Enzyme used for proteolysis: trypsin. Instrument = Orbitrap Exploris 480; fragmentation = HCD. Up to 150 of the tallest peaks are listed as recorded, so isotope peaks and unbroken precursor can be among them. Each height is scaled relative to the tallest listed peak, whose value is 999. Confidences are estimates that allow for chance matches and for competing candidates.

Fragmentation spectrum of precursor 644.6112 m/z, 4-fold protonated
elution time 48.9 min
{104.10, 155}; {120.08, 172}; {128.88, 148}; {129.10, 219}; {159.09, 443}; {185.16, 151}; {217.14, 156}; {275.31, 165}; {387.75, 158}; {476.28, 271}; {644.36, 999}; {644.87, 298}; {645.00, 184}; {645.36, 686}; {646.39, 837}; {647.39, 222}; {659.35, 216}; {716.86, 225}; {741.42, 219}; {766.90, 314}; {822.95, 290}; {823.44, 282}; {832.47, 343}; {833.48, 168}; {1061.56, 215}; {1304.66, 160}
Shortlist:
#1 MLTRPQLDKYADVLVWGLLTSR, 0.90
Modified residues: none
Precursor error: +6.4 ppm
Intensity explained: 39%
Cleavages seen: 6 of 21
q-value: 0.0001
Source protein: Aminopeptidase (C3Y92_09925, A0A4P6HLP9)
Precursor neutral mass: 2574.416 Da
Stretches of unproven order: M1-A11, V13-L14, G17-L18, L19-R22
What each peak is:
m/z 159.09: Imm-W
m/z 217.14: a2
m/z 476.28: y4
m/z 646.39: y6
m/z 647.39: y6 iso1
m/z 659.35: b11²⁺
m/z 716.86: b12²⁺
m/z 822.95: b14²⁺
m/z 832.47: y7